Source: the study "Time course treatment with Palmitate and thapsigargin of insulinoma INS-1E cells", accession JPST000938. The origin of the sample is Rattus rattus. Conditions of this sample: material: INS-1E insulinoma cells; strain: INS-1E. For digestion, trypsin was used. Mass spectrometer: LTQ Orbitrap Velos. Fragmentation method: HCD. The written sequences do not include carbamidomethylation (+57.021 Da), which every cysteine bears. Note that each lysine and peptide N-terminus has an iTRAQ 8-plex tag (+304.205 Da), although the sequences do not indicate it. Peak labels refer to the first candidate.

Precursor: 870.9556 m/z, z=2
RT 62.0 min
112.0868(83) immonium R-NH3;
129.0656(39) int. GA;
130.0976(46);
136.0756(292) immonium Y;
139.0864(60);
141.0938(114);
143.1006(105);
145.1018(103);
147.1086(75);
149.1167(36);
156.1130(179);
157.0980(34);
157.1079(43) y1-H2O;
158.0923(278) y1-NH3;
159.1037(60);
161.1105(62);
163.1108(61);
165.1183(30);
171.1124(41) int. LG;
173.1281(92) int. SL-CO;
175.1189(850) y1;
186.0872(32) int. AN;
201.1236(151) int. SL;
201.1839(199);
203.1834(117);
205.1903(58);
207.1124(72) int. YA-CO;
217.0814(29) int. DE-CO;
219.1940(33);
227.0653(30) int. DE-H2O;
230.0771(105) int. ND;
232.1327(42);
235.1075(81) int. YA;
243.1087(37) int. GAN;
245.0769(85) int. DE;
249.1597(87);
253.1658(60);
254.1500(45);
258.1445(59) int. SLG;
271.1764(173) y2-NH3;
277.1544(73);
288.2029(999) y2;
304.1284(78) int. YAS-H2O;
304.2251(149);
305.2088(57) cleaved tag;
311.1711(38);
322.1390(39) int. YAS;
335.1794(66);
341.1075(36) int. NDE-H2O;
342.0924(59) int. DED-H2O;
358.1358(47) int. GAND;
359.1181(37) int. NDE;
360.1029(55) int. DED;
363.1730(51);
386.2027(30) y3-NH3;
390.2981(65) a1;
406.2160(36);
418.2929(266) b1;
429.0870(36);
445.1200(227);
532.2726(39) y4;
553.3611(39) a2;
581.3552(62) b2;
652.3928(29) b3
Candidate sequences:
1. LYASLGANDEDIR, high
Mods: only the fixed ones | Formula: C68[13C]7H121N20[15N]O26 | Monoisotopic mass: 1739.8997 Da | Precursor mass error: -1.7 ppm | Share of listed intensity explained: 66% | Bonds covered: 6 of 12